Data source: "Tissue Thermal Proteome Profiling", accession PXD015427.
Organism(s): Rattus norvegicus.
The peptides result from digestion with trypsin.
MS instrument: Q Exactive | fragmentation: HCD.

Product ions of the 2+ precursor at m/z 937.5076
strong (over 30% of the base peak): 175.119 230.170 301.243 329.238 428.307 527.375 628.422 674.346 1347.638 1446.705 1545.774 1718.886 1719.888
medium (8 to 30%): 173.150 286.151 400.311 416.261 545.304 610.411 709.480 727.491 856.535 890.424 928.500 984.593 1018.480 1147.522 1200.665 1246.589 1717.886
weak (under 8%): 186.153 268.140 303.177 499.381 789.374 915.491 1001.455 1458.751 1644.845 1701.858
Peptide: [TMT6plex]-VVVTVEQTDEELQR
Confidence: 0.99
Modifications: a TMT 6/10/11-plex tag on the N-terminus; Elemental formula: C77[13C]4H137N20[15N]O29; Precursor error: +0.6 ppm; Intensity explained: 87%; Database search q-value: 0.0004; Taxon: Rattus norvegicus; Precursor neutral mass: 1873.001 Da; Order taken from the database: none
Peaks accounted for: 175.119: y1, 303.177: y2, 416.261: y3, 545.304: y4, 674.346: y5, 789.374: y6, 890.424: y7, 1018.480: y8, 1147.522: y9, 1246.589: y10, 1347.638: y11, 1446.705: y12, 1545.774: y13, 329.238: b1, 428.307: b2, 527.375: b3, 628.422: b4, 727.491: b5, 856.535: b6, 984.593: b7, 1200.665: b9, 1458.751: b11, 286.151: y2-NH3, 1001.455: y8-NH3, 610.411: b4-H2O, 709.480: b5-H2O, 301.243: a1, 400.311: a2, 499.381: a3, 928.500: precursor-H2O²⁺, 230.170: whole tag